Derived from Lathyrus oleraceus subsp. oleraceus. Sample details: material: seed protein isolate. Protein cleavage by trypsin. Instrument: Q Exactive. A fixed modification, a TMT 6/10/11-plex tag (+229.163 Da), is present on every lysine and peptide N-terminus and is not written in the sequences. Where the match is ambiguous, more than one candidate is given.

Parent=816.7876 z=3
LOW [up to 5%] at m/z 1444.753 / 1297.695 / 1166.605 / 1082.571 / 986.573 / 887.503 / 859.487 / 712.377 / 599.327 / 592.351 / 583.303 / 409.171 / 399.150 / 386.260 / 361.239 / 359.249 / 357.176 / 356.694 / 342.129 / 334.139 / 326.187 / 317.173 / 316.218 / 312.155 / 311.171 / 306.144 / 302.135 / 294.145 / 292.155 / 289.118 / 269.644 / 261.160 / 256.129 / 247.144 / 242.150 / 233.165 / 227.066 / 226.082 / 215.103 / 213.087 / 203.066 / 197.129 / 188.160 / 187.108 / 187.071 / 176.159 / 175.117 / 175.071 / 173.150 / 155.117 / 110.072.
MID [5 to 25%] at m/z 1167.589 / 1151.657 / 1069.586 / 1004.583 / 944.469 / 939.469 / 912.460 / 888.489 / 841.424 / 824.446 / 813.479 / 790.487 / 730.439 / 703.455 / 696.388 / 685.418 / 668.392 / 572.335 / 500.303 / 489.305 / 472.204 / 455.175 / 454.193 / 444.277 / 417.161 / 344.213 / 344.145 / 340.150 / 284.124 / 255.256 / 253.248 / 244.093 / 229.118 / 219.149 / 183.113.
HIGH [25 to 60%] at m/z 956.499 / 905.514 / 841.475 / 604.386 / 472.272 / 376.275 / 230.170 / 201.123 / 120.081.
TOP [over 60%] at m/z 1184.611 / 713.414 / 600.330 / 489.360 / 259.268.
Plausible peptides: {"NQQLQDLDLFVN(+0.98)SVDLK": "50%", "NQQLQDLDIFVN(+0.98)SVDIK": "50%"}
Observed mass: 2447.341 Da
Explained peaks under the best match:
120.081	imm F
175.071	internal N(+0.98)S-CO
187.108	internal SV
201.123	internal DL-CO
203.066	internal N(+0.98)S
215.103	internal VN(+0.98)
219.149	internal FV-CO
229.118	internal DL
230.170	tag ion
233.165	internal LF-CO
242.150	internal QL
244.093	internal QD
247.144	internal FV
261.160	internal LF
284.124	internal VN(+0.98)S-H2O
302.135	internal VN(+0.98)S
316.218	a1
344.145	internal DLD
344.213	b1
357.176	internal LQD
359.249	y1-NH3
376.275	y1
417.161	internal N(+0.98)SVD
444.277	a2
472.204	internal QDLD
472.272	b2
489.360	y2
572.335	a3
583.303	b3-NH3
600.330	b3
604.386	y3
685.418	a4
696.388	b4-NH3
703.455	y4
713.414	b4
790.487	y5
813.479	a5
824.446	b5-NH3
841.475	b5
887.503	y6-H2O
888.489	y6-NH3
905.514	y6
939.469	b6-NH3
956.499	b6
986.573	y7-H2O
1004.583	y7
1069.586	b7
1151.657	y8
1166.605	b8-H2O
1167.589	b8-NH3
1184.611	b8
1297.695	b9
1444.753	b10